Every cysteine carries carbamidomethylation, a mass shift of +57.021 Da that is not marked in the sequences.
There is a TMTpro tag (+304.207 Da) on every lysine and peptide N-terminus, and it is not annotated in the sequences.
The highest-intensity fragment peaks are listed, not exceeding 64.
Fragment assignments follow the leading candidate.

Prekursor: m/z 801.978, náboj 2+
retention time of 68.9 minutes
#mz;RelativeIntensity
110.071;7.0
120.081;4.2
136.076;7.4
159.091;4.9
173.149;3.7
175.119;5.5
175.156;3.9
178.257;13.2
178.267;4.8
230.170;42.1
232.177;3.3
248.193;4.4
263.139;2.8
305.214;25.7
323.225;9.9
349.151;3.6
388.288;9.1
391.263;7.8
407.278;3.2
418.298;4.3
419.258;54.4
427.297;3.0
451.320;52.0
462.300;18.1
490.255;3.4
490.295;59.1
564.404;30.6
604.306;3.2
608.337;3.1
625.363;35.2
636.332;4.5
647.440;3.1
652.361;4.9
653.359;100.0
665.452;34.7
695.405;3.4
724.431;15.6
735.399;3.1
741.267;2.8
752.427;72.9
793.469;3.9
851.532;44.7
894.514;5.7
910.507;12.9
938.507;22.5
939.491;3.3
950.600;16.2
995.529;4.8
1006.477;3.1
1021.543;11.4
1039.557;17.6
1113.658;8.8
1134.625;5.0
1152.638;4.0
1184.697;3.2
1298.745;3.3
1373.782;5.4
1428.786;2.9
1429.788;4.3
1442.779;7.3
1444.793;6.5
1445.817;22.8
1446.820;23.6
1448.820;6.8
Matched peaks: 136.076 is Imm-Y, 159.091 is Imm-W, 263.139 is int YV, 305.214 is intact tag, 391.263 is a1, 419.258 is b1, 451.320 is y1, 462.300 is a2, 490.295 is b2, 564.404 is y2, 625.363 is a3, 636.332 is b3-NH3, 647.440 is y3-H2O, 653.359 is b3, 665.452 is y3, 724.431 is a4, 735.399 is b4-NH3, 752.427 is b4, 793.469 is prec-NH3++, 851.532 is y4, 910.507 is a5, 938.507 is b5, 950.600 is y5, 1021.543 is b6-H2O, 1039.557 is b6, 1113.658 is y6, 1134.625 is b7-H2O, 1152.638 is b7, 1184.697 is y7
First choice: NAYVWTLK
Match confidence: 99%
PTMs: only the fixed ones; Formula: C64[13C]14H121N13[15N]4O18; Calculated mass: 1601.9427 Da; Share of listed intensity explained: 74%; Cleavages seen: 7 of 7; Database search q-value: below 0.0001; Observed mass: 1601.941 Da; Order not shown by the fragments: none

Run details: The sample was sourced from Mus musculus. Conditions of this sample: material: heart. Protein cleavage by trypsin. The fragmentation method was HCD, and the measurements were made on Orbitrap Fusion Lumos.